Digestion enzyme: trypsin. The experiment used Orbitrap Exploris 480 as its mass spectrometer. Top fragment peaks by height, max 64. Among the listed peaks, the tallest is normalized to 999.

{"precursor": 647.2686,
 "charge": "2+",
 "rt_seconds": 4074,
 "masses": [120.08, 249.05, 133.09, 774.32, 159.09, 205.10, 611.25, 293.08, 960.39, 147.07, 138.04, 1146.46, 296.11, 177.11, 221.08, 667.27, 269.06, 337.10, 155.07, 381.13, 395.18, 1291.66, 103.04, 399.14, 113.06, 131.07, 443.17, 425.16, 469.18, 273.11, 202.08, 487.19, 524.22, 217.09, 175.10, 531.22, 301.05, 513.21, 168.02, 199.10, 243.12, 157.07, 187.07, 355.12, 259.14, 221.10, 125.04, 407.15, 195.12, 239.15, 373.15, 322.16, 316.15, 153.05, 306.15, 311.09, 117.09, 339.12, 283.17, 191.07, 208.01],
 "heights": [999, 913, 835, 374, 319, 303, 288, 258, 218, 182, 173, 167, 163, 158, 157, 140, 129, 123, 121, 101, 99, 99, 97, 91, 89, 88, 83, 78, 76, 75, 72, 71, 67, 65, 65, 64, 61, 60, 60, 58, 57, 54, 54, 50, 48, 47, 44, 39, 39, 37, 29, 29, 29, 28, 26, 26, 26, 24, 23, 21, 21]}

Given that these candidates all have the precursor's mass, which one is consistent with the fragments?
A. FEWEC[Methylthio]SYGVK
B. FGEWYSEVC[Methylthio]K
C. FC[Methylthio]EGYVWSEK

Candidate B, FGEWYSEVC[Methylthio]K.

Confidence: confident, 99%
Fragment ions: 120.08 Imm-F; 159.09 Imm-W; 205.10 b2; 296.11 y2; 306.15 a3; 316.15 int SEV; 373.15 int GEW; 395.18 y3; 524.22 y4; 611.25 y5; 774.32 y6; 960.39 y7; 1146.46 y9